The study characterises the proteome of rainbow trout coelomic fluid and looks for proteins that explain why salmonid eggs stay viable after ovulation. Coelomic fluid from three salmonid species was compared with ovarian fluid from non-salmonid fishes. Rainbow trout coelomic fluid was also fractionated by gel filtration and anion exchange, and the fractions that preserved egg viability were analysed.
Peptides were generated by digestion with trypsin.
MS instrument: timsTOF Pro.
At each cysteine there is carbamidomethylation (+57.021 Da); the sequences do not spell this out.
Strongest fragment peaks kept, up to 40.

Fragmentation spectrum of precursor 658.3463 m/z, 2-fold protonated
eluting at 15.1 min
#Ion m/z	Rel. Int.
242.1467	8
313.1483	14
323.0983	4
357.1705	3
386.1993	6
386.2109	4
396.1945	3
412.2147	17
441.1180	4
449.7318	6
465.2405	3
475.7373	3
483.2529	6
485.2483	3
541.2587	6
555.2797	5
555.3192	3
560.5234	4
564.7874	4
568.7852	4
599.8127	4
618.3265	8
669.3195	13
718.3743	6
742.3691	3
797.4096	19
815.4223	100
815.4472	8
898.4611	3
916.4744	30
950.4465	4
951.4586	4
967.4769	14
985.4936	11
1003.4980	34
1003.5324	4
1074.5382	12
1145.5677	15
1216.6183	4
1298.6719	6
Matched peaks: 718.3743 -> y6 | 815.4223 -> y7 +P | 916.4744 -> y8 +T | 1003.4980 -> y9 +S | 1074.5382 -> y10 +A | 1145.5677 -> y11 +A | 1216.6183 -> y12 +A | 242.1467 -> b3 +VAA | 386.1993 -> y3-H2O | 797.4096 -> y7-H2O | 898.4611 -> y8-H2O | 449.7318 -> y8-H2O²⁺ | 985.4936 -> y9-H2O | 564.7874 -> y11-NH3²⁺ | 599.8127 -> y12-H2O²⁺ | 483.2529 -> b6-H2O | 313.1483 -> int PTN | 412.2147 -> int PTNV | 541.2587 -> int PTNVE | 669.3195 -> int PTNVEQ
Best candidate: VAAASTPTNVEQK
Match probability: 0.99
Elemental formula: C55H94N16O21 | Monoisotopic mass: 1314.6779 Da | Share of listed intensity explained: 77% | Bonds covered: 7 of 12 | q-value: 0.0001 | Measured neutral mass: 1314.678 Da | Order not shown by the fragments: T8-K13